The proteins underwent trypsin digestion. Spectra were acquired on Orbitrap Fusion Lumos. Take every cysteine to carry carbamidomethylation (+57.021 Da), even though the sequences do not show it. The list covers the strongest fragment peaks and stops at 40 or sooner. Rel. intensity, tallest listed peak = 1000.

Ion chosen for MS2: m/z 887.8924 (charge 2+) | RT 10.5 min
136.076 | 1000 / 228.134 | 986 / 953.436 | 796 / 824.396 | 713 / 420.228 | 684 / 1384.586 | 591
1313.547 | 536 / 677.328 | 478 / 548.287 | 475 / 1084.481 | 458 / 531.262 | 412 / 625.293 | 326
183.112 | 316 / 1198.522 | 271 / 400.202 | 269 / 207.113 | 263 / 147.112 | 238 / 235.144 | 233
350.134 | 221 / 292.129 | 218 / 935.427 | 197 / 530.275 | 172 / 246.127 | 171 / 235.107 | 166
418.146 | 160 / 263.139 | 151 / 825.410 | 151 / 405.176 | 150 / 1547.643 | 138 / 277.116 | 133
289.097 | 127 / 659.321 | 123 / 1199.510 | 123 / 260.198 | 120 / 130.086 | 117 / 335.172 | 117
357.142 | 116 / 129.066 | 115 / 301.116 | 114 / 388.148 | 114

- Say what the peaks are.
  147.112 is y1 +K; 260.198 is y2 +I; 420.228 is y3 +C; 548.287 is y4 +Q; 677.328 is y5 +E; 824.396 is y6 +F; 953.436 is y7 +E; 1084.481 is y8 +M; 1198.522 is y9 +N; 1313.547 is y10 +D; 1384.586 is y11 +A; 1547.643 is y12 +Y; 129.066 is b2 +GA; 228.134 is b3 +V; 130.086 is y1-NH3; 530.275 is y4-H2O; 531.262 is y4-NH3; 659.321 is y5-H2O; 935.427 is y7-H2O; 207.113 is internal YA-CO; 235.107 is internal YA; 235.144 is internal VY-CO; 263.139 is internal VY; 277.116 is internal EF; 289.097 is internal QC; 301.116 is internal ADN; 350.134 is internal YAD; 405.176 is internal FEQ; 136.076 is imm Y

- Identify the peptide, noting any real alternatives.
  1. GAVYADNMEFEQCIK: 0.99

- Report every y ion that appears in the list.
  y1, y2, y3, y4, y5, y6, y7, y8, y9, y10, y11 and y12.

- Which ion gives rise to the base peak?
  m/z 136.076 is assigned as imm Y, that is, the immonium ion of tyrosine.

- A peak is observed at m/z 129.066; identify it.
  m/z: 129.066 | Ion: b2 | Description: the first 2 residues (GA), charge 1+